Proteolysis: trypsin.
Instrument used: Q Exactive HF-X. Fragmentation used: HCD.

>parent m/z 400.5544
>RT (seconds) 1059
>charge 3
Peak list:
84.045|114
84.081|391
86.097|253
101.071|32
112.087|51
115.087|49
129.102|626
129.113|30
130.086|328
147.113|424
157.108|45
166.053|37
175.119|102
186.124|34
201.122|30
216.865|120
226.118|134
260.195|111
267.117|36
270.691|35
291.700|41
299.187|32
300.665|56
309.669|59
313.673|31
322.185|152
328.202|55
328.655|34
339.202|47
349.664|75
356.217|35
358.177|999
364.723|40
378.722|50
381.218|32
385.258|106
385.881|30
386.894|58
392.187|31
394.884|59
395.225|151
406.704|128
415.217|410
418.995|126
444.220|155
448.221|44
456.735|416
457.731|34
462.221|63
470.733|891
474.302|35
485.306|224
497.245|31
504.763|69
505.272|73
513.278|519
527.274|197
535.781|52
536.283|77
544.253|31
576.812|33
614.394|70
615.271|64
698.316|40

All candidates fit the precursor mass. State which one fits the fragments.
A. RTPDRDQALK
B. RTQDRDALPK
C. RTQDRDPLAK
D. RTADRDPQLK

The answer is D, RTADRDPQLK. Ion matches (b and y): 5 for A, 2 for B, 2 for C and 10 for D.

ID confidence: near certain, 99%
Peak assignments:
| m/z | ion |
|---|---|
| 84.045 | imm Q-NH3 |
| 84.081 | imm K-NH3 |
| 86.097 | imm L/I |
| 101.071 | imm Q |
| 112.087 | imm R-NH3 |
| 129.102 | y1-H2O |
| 129.113 | a1 |
| 130.086 | y1-NH3 |
| 147.113 | y1 |
| 226.118 | internal PQ |
| 260.195 | y2 |
| 300.665 | b5++ |
| 339.202 | internal PQL |
| 349.664 | b6-NH3++ |
| 358.177 | b6++ |
| 378.722 | y6++ |
| 406.704 | b7++ |
| 444.220 | b4 |
| 462.221 | b8-NH3++ |
| 470.733 | b8++ |
| 485.306 | y4 |
| 497.245 | internal RDPQ |
| 527.274 | b9++ |
| 698.316 | b6-NH3 |